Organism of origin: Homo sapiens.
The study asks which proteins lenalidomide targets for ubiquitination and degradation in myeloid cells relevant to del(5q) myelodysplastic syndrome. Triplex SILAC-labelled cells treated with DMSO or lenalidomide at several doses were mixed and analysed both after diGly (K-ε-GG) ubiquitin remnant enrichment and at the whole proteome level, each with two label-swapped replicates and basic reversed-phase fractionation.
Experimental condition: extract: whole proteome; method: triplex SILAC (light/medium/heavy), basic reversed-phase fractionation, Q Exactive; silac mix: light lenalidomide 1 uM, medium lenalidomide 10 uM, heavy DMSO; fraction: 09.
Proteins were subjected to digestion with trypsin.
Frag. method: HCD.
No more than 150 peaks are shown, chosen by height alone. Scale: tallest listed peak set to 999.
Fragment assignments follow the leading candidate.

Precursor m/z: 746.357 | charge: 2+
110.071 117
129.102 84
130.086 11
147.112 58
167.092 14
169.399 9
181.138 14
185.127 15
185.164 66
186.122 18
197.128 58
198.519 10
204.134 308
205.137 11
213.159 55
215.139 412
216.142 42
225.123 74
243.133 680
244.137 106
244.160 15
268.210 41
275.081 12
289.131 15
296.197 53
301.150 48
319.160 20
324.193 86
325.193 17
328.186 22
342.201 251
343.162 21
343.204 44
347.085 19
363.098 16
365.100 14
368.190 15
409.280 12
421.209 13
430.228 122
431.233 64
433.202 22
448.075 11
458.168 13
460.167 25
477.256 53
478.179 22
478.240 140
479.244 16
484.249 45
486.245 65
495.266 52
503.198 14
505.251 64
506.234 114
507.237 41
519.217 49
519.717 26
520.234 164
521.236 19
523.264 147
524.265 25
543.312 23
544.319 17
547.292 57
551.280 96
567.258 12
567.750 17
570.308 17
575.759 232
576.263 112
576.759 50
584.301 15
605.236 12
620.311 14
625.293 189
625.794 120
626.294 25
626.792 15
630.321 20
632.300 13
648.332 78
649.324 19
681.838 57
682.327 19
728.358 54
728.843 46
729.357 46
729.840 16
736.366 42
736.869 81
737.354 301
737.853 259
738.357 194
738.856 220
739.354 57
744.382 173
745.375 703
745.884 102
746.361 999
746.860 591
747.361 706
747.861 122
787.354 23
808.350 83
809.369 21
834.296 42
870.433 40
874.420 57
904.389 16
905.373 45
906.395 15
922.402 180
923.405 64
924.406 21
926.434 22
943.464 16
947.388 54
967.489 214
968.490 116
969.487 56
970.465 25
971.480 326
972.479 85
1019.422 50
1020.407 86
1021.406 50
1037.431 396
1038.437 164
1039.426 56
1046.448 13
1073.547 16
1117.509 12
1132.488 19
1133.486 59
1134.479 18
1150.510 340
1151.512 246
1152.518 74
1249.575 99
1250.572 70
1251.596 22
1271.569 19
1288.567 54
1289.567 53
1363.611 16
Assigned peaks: y1 = 147.112; y2 = 204.134; y3 = 319.160; y4 = 433.202; y5 = 520.234; y6 = 648.332; y8 = 922.402; y9 = 1037.431; y9^2 = 519.217; y10 = 1150.510; y10^2 = 575.759; y11 = 1249.575; y11^2 = 625.293; y12^2 = 681.838; b2 = 243.133; b3 = 342.201; b5 = 570.308; y1-H2O = 129.102; y1-NH3 = 130.086; y2-H2O = 186.122; y3-H2O = 301.150; y6-H2O = 630.321; y8-H2O = 904.389; y8-NH3 = 905.373; y9-H2O = 1019.422; y9-NH3 = 1020.407; y10-NH3 = 1133.486; b2-H2O = 225.123; b3-H2O = 324.193; a2 = 215.139; p-H2O^2 = 737.354; p^2 = 746.361; internal LV-CO = 185.164; internal LV = 213.159; internal NC[Carbamidomethyl] = 275.081; internal C[Carbamidomethyl]K = 289.131; internal VLD = 328.186; internal LDN = 343.162; y2 M+1 = 205.137; a2 M+1 = 216.142; b2 M+1 = 244.137; b3-H2O M+1 = 325.193; b3 M+1 = 343.204; y9^2 M+1 = 519.717; y5 M+1 = 521.236; y10^2 M+1 = 576.263; y11^2 M+1 = 625.794; y11^2 M+2 = 626.294; y11^2 M+3 = 626.792; p-H2O^2 M+1 = 737.853; p-H2O^2 M+2 = 738.357; p-H2O^2 M+3 = 738.856; p^2 M+1 = 746.860; p^2 M+2 = 747.361; p^2 M+3 = 747.861; y8 M+1 = 923.405; y8 M+2 = 924.406; y9-NH3 M+1 = 1021.406; y9 M+1 = 1038.437; y10 M+1 = 1151.512; y10 M+2 = 1152.518; y11 M+1 = 1250.572
Proposed peptide: ELVLDNC[Carbamidomethyl]KSNDGK
How sure: 99%
Modifications: carbamidomethylation on C7; Molecular formula: C60H102N18O24S; Backbone bonds with an ion: 11 of 12; Precursor neutral mass: 1490.699 Da